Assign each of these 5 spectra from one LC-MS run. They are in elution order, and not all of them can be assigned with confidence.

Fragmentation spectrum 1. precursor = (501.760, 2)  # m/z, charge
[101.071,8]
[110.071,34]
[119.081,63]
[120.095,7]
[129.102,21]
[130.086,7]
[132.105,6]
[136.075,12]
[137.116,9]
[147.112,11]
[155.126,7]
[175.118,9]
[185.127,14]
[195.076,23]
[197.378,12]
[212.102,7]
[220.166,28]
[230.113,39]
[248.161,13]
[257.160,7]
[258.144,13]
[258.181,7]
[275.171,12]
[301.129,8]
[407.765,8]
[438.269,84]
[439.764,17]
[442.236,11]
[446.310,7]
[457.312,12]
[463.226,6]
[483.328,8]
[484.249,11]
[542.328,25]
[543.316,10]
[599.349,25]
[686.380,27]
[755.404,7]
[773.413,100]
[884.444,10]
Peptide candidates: {"TQSSGPGLQK": "fairly high"}
Explained peaks:
immonium Q	101.07
y1-H2O	129.10
y1-NH3	130.09
y1	147.11
b2-H2O	212.10
b2	230.11
y2-H2O	257.16
y2-NH3	258.14
y2	275.17
y9-H2O++	442.24
y5	542.33
y6	599.35
y7	686.38
y8-H2O	755.40
y8	773.41
y9-NH3	884.44

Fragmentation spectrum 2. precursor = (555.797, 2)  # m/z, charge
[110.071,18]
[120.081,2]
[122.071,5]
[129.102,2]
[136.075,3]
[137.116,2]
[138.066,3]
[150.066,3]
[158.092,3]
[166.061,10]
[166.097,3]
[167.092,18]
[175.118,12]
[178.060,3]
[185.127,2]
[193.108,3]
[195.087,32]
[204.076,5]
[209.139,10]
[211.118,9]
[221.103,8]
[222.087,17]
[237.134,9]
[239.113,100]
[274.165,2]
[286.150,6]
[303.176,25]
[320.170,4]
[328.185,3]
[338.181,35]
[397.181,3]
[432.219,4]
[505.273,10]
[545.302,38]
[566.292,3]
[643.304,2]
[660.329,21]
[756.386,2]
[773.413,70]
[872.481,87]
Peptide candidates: {"THVLDIEQR": "high"}
Explained peaks:
immonium H	110.07
y1-NH3	158.09
y1	175.12
HV-CO internal	209.14
a2	211.12
b2-H2O	221.10
HV internal	237.13
b2	239.11
y2-NH3	286.15
y2	303.18
b3-H2O	320.17
VLD internal	328.19
b3	338.18
y3	432.22
y8++	505.27
y4	545.30
b5	566.29
y5-NH3	643.30
y5	660.33
y6-NH3	756.39
y6	773.41
y7	872.48

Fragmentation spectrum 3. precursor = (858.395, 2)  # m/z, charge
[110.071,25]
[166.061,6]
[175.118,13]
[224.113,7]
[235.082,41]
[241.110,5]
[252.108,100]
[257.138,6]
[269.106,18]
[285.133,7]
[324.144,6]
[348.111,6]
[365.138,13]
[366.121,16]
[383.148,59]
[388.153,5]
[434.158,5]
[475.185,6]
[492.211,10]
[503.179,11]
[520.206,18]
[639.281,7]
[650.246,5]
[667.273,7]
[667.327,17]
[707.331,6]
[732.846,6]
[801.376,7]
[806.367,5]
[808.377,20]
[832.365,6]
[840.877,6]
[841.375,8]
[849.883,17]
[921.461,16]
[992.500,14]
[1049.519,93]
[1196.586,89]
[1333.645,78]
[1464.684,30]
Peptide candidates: {"NHMHFGAITC(+57.02)AMGIR": "high"}
Explained peaks:
immonium H	110.07
y1	175.12
a2	224.11
b2-NH3	235.08
HM-CO internal	241.11
b2	252.11
HF-CO internal	257.14
HM internal	269.11
HF internal	285.13
b3-H2O	365.14
b3-NH3	366.12
b3	383.15
a4	492.21
b4-NH3	503.18
b4	520.21
a5	639.28
b5-NH3	650.25
b5	667.27
y12++	667.33
y6	707.33
y13++	732.85
y14++	801.38
y7	808.38
parent-NH3++	849.88
y8	921.46
y9	992.50
y10	1049.52
y11	1196.59
y12	1333.65
y13	1464.68

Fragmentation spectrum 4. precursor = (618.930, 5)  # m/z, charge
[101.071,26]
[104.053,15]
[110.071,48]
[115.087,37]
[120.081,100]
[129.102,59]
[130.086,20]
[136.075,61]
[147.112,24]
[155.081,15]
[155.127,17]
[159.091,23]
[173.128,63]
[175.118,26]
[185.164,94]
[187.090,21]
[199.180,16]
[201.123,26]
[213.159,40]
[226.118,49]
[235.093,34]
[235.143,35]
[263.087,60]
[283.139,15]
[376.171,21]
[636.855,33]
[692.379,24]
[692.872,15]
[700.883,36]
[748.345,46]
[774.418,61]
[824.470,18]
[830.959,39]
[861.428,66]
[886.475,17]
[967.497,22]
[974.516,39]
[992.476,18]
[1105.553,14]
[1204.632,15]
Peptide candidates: {"VIVQHPETVGSGPQ(+0.98)LFQTFTVHRSPVTK": "medium", "VIVQHPETVGSGPQLFQTFTVHRSPVTK with an M+1 precursor": "very low"}
Explained peaks for the leading candidate:
immonium Q	101.07
immonium H	110.07
immonium F	120.08
y1-H2O	129.10
y1-NH3	130.09
y1	147.11
GP internal	155.08
TV-CO internal	173.13
a2	185.16
TV internal	201.12
b2	213.16
y11++	636.86
y12++	700.88
y13++	774.42
y7	824.47
y14++	830.96
b8-H2O	886.48
b12	1204.63

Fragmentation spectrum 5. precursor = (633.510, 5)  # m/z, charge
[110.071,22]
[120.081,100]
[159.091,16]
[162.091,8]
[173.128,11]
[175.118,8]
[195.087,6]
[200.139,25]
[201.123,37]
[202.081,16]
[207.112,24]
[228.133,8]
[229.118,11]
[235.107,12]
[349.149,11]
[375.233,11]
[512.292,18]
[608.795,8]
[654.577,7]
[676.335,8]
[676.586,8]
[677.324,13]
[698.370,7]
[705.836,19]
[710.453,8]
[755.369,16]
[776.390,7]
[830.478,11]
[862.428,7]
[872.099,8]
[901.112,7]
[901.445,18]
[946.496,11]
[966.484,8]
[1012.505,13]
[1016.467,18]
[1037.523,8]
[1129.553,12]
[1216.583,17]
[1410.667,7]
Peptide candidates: {"FSNISPEN(+0.98)HISLTNVVGHSLGC(+57.02)TWHSLR": "medium", "FSNISPENHISLTN(+0.98)VVGHSLGC(+57.02)TWHSLR": "very low", "FSN(+0.98)ISPENHISLTNVVGHSLGC(+57.02)TWHSLR": "very low"}
Explained peaks for the leading candidate:
immonium H	110.07
immonium F	120.08
immonium W	159.09
IS-CO internal	173.13
y1	175.12
GH internal	195.09
NI-CO internal	200.14
IS internal	201.12
SN internal	202.08
a2	207.11
NI internal	228.13
b2	235.11
b3	349.15
y3	375.23
y4	512.29
y10++	608.80
y11++	677.32
y5	698.37
y12++	705.84
y13++	755.37
y24+++	901.45
y18++	1012.51
y8	1016.47
y9	1129.55
y10	1216.58
y12	1410.67

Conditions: The sample comes from Homo sapiens. HEK293 cells lysed in guanidine hydrochloride or RIPA buffer, digested, methyl-arginine peptides immunoenriched (including monomethyl-arginine), fractionated into 14 fractions; SILAC for knockdown/inhibitor experiments; nano-UPLC on Q Exactive. The sample: strain: HEK293; material: cells; extract: total proteome; method: SILAC labelling; fraction: 12. Digestion enzyme: trypsin. Fragmentation was done with HCD.